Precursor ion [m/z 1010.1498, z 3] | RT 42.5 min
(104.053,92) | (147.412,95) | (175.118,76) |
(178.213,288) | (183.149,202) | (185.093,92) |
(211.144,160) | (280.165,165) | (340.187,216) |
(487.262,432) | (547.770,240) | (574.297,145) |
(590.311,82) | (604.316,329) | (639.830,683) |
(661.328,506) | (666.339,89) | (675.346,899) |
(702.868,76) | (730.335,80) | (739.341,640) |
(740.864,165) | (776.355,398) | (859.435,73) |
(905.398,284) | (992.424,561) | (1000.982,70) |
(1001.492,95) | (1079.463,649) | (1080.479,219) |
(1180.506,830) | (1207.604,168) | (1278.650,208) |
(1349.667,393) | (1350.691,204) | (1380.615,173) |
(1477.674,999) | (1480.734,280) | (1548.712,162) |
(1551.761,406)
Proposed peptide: PLESLSLHGC[+57.0215]LAAMAPSITSSEDSSPSQR [very strong, 99%]
Modified residues: carbamidomethylation on C10 | Elemental formula: C125H206N36O47S2 | Precursor mass error: -0.1 ppm | Intensity explained: 92% | Backbone bonds with an ion: 18 of 28 | Measured neutral mass: 3027.428 Da | Cleavage: one end was not made by the enzyme
Peak annotations:
104.053 M immonium
175.118 y1
183.149 a2
185.093 internal PS
211.144 b2
340.187 b3
487.262 y4
547.770 b10²⁺
574.297 y5
604.316 b11²⁺
639.830 b12²⁺
661.328 y6
666.339 b13-H2O²⁺
675.346 b13²⁺
730.335 y14-H2O²⁺
739.341 y14²⁺
740.864 b14²⁺
776.355 y7
905.398 y8
992.424 y9
1079.463 y10
1080.479 y10 isotope
1180.506 y11
1207.604 b11
1278.650 b12
1349.667 b13
1350.691 b13 isotope
1380.615 y13
1477.674 y14
1480.734 b14
1548.712 y15
1551.761 b15

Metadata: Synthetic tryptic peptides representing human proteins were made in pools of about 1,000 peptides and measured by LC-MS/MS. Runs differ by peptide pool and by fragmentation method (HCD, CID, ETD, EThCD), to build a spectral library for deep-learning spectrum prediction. Synthetic tryptic peptide pools, 1 h LC gradient, Orbitrap Fusion Lumos, DDA with HCD, ion trap CID, ETD fragmentation methods. Recorded for this sample: run type: standard; material: synthetic tryptic peptide pool. Fragmentation technique: HCD. Sample: chemically synthesised peptides.